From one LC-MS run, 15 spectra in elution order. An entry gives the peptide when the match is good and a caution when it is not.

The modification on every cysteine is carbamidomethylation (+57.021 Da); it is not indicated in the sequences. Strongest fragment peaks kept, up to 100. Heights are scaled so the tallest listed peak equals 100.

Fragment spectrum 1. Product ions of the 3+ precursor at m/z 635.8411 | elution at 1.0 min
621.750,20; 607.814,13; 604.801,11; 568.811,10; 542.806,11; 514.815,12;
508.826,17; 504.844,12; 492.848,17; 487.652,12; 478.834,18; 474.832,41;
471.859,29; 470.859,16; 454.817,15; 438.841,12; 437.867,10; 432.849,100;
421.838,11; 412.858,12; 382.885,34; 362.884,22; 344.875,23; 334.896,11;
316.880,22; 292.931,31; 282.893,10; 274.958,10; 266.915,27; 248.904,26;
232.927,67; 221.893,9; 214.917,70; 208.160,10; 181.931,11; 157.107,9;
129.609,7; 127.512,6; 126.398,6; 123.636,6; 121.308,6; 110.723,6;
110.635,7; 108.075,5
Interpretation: no peptide assigned

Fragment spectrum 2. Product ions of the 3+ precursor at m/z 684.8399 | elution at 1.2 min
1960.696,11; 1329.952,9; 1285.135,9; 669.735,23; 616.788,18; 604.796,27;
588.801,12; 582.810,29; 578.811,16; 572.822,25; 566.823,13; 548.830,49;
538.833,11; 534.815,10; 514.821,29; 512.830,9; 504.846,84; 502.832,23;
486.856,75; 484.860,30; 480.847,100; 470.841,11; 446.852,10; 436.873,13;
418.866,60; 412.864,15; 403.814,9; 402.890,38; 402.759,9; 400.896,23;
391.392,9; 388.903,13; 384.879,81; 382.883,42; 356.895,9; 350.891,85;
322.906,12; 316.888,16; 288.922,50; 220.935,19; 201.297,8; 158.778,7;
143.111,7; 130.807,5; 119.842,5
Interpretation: no reliable match

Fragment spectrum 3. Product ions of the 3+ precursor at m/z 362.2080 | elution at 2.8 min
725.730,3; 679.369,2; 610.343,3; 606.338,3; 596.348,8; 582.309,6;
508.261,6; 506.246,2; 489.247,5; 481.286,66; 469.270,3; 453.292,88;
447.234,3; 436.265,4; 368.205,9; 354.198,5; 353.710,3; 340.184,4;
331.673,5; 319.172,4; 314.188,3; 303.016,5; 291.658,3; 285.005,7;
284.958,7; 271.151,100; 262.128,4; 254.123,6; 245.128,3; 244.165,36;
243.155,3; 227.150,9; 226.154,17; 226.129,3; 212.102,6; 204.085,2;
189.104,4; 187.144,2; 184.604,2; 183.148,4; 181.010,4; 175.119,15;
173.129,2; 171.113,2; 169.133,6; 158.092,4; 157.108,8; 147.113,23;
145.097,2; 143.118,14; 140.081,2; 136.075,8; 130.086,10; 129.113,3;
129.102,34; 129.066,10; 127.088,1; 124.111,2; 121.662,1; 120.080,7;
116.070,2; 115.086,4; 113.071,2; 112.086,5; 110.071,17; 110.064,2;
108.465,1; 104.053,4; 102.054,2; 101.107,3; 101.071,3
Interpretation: unidentified

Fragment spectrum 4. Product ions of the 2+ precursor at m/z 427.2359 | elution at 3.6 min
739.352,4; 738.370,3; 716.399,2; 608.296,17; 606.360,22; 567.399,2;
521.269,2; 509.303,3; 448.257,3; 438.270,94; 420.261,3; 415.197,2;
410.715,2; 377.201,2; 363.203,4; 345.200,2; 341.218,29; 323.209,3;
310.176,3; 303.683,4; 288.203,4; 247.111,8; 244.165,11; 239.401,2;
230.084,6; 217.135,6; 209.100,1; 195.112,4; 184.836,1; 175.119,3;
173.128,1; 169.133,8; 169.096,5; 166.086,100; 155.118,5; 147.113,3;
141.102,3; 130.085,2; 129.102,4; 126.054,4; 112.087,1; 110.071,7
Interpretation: unknown

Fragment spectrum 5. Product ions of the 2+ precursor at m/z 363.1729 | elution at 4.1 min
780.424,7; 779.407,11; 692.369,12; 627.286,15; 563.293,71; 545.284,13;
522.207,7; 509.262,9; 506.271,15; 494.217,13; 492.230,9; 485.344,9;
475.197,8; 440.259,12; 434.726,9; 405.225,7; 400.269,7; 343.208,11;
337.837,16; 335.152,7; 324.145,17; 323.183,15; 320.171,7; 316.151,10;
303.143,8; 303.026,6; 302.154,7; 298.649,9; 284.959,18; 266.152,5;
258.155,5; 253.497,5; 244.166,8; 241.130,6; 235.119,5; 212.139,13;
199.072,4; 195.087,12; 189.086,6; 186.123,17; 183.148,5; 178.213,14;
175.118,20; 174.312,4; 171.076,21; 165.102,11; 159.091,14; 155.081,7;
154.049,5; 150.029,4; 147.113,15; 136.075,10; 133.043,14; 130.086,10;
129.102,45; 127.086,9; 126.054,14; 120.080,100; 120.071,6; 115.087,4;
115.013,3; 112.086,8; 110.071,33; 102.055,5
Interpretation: unidentified

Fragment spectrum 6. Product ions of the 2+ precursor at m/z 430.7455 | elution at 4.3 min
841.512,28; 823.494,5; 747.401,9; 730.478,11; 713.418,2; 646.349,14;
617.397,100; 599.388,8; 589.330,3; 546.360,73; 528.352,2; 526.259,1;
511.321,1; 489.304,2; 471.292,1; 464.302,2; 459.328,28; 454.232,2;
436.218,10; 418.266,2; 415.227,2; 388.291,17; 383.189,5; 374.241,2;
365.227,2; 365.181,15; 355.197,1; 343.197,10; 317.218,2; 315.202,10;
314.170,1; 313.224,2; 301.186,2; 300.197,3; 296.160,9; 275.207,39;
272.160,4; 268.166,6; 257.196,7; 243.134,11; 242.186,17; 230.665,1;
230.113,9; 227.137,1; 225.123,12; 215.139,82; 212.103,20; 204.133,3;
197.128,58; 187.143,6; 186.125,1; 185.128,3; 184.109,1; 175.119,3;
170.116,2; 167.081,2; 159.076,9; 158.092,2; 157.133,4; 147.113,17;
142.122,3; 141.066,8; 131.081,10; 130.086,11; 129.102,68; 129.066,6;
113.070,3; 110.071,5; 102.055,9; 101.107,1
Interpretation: LTGKAEGGK
Posterior probability: 80%
Peak annotations:
215.139	b2
129.102	y1-H2O
197.128	b2-H2O
147.113	y1
646.349	y7
130.086	y1-NH3
747.401	y8
102.055	imm. E
187.143	a2
272.160	b3
204.133	y2
589.330	y6
471.292	b5
186.125	y2-H2O
101.107	imm. K

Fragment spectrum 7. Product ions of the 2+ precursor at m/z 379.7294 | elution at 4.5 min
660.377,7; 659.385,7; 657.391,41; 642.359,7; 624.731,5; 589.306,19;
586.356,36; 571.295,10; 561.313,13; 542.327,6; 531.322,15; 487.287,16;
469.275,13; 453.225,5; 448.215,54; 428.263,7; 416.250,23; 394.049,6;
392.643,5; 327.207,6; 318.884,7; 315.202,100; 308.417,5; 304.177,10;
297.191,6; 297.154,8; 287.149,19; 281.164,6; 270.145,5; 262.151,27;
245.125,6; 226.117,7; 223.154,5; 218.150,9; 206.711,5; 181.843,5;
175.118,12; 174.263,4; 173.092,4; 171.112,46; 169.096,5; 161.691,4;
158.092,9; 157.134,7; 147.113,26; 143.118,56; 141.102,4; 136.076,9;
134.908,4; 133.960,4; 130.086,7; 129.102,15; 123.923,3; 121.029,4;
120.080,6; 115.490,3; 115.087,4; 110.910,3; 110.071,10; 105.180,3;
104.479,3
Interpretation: KSVTAPR
Posterior probability: 15%
Could also be: VNLGLSR (10%)
Peak annotations for the first candidate:
315.202	b3
416.250	b4
487.287	b5
469.275	b5-H2O
175.118	y1
158.092	y1-NH3
297.191	b3-H2O
270.145	int. TAP

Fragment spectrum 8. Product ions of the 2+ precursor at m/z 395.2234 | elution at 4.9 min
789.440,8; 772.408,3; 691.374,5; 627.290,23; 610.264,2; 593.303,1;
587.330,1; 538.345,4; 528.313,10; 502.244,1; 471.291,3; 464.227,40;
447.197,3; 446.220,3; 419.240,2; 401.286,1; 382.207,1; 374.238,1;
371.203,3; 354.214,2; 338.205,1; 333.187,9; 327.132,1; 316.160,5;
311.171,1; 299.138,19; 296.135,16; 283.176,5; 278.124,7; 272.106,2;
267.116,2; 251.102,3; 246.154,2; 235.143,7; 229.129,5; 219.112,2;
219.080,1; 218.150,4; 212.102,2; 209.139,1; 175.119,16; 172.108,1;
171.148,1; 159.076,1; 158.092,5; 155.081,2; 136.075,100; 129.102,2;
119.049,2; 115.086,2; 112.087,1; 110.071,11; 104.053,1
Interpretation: not identified

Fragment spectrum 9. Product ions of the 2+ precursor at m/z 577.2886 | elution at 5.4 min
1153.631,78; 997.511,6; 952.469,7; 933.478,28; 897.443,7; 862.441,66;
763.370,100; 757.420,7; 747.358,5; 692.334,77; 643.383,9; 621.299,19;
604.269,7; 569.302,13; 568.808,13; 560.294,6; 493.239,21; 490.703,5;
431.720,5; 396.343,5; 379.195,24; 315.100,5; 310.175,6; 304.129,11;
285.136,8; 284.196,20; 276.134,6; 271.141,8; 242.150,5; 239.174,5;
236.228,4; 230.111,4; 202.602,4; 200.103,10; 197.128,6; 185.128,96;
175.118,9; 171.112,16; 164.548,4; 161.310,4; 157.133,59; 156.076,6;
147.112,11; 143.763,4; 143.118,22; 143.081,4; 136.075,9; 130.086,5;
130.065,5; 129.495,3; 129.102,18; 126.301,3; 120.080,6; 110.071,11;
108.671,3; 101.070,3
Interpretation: no peptide assigned

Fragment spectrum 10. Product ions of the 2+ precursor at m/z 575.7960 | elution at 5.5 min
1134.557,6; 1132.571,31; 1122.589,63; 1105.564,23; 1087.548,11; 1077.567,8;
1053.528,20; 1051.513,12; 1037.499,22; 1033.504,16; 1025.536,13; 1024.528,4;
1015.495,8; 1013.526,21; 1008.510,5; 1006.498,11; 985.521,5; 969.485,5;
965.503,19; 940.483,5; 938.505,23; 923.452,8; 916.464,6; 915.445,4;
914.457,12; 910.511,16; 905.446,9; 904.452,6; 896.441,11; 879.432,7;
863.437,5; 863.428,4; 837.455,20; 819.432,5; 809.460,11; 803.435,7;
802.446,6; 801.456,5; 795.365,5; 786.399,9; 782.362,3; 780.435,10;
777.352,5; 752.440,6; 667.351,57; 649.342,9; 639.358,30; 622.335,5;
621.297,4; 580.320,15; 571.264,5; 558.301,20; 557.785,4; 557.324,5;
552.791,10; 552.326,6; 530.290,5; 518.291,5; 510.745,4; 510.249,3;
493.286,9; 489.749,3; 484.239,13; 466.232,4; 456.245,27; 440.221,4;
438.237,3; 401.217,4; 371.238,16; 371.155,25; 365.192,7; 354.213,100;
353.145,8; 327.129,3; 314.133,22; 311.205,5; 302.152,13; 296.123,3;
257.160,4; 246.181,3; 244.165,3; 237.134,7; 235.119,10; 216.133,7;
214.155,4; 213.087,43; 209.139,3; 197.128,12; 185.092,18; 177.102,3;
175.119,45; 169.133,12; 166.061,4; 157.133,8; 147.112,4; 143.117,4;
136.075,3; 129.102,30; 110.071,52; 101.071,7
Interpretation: not identified

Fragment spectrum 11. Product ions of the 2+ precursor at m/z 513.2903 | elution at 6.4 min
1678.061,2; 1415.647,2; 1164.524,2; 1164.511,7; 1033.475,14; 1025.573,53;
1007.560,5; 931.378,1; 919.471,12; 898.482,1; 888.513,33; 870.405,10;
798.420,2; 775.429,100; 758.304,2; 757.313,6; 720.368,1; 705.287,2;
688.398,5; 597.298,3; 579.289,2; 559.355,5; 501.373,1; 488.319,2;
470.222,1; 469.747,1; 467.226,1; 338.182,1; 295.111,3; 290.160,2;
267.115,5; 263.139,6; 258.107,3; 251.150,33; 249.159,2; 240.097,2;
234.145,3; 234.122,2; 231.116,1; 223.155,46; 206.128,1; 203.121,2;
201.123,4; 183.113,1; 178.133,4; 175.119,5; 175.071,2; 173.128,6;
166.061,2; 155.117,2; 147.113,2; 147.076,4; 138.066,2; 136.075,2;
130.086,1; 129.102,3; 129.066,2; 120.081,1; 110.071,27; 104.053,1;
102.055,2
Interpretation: no confident match

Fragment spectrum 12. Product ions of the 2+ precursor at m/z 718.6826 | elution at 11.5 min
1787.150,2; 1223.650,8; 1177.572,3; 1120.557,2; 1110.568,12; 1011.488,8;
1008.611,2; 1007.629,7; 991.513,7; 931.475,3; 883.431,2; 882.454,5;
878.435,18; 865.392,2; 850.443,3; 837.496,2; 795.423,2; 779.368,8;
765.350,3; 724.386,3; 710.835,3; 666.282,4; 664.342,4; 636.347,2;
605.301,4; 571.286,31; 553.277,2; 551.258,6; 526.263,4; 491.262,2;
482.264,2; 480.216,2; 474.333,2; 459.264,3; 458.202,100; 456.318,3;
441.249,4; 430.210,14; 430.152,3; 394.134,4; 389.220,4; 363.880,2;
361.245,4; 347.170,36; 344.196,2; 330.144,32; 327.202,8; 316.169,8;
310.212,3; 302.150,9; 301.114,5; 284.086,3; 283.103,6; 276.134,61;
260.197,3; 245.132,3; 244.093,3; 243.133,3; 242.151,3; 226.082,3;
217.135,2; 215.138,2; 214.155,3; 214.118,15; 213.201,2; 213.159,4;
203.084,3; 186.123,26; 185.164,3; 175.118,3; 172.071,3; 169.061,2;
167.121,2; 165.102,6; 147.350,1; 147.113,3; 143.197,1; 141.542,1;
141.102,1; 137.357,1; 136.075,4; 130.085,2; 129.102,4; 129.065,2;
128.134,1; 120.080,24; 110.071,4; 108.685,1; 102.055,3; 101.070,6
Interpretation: no peptide assigned

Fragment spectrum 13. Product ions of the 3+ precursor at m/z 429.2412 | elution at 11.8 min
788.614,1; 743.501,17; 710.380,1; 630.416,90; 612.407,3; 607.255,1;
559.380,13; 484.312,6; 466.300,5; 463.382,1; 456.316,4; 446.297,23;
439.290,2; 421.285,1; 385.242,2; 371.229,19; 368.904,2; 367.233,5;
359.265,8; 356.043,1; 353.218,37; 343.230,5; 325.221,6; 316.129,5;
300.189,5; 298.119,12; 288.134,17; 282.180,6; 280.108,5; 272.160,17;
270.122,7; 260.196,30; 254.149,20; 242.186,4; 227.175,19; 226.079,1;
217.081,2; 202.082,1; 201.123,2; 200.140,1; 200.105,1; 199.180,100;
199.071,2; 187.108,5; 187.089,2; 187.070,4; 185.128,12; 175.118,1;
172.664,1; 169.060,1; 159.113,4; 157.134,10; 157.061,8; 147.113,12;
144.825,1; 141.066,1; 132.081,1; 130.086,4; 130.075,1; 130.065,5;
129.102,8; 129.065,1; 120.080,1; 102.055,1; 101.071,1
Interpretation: no confident match

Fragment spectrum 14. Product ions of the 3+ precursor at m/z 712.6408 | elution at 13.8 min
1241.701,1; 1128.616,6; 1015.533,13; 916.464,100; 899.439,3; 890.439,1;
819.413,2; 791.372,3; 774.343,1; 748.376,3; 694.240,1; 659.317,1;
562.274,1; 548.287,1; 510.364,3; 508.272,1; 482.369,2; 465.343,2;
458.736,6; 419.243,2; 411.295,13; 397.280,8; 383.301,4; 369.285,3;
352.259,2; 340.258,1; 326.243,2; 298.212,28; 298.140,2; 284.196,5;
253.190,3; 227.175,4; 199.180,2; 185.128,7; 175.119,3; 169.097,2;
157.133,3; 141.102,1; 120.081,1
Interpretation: no peptide assigned

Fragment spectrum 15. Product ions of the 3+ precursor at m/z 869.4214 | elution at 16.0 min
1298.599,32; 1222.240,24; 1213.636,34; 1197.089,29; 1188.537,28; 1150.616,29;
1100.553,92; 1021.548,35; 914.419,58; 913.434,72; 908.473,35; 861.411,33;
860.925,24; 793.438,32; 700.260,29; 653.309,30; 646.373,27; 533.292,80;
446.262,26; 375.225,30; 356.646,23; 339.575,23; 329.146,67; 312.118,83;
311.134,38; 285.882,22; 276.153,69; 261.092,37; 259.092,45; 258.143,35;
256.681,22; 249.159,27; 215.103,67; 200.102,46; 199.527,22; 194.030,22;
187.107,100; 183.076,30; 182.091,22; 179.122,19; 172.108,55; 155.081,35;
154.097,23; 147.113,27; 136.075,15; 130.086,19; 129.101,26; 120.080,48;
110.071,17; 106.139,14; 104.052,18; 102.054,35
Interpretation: not identified

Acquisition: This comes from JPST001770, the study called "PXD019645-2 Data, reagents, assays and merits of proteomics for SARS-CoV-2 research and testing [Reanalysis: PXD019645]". The study provides deep-scale proteomes of cell lines used in SARS-CoV-2 research (Calu-3, Caco-2, ACE2-transfected A549 and Vero E6) and follows proteome changes in Vero E6 cells on viral infection. It also builds spectral libraries for DIA and PRM assays of SARS-CoV-2 proteins. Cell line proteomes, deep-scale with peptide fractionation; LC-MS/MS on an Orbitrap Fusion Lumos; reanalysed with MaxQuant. Cleavage enzyme: trypsin. Mass spectrometer used: Orbitrap Fusion Lumos.